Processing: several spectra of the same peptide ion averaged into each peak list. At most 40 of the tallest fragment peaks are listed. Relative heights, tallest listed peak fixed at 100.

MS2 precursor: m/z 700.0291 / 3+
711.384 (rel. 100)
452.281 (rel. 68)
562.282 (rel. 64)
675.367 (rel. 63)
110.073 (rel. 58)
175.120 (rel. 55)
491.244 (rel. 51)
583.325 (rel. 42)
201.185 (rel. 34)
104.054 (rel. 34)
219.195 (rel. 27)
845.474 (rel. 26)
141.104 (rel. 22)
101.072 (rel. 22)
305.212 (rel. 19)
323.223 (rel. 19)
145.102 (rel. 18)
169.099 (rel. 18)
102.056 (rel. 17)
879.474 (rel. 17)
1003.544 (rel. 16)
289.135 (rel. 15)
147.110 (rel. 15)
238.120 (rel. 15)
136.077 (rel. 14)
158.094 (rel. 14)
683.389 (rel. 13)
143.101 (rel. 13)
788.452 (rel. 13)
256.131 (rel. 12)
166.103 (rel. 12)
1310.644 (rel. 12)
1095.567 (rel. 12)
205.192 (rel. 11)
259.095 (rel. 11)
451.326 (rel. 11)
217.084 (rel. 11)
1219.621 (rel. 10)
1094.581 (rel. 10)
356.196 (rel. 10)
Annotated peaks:
m/z 101.072: immonium Q
m/z 102.056: immonium E
m/z 104.054: immonium M
m/z 141.104: int. PA-CO
m/z 158.094: y1-NH3
m/z 169.099: int. PA
m/z 175.120: y1
m/z 217.084: int. SE
m/z 238.120: int. PAS-H2O
m/z 256.131: int. PAS
m/z 289.135: y2-NH3
m/z 305.212: tag ion
m/z 452.281: b1
m/z 491.244: y5
m/z 562.282: y6
m/z 583.325: b2
m/z 675.367: y7
m/z 683.389: a3
m/z 711.384: b3
m/z 788.452: y8
m/z 845.474: y9
m/z 879.474: b5
m/z 1003.544: y11
m/z 1219.621: y13
m/z 1310.644: b10
Interpretation: (+304.21)-FMQPASEGTGIIAGGAMR
Match confidence: very high
Elemental formula: C83[13C]7H148N25[15N]O27S2 | Calculated mass: 2097.0654 Da | Bond coverage: 11 of 17

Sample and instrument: Origin (species): Escherichia coli. The fragmentation method was HCD.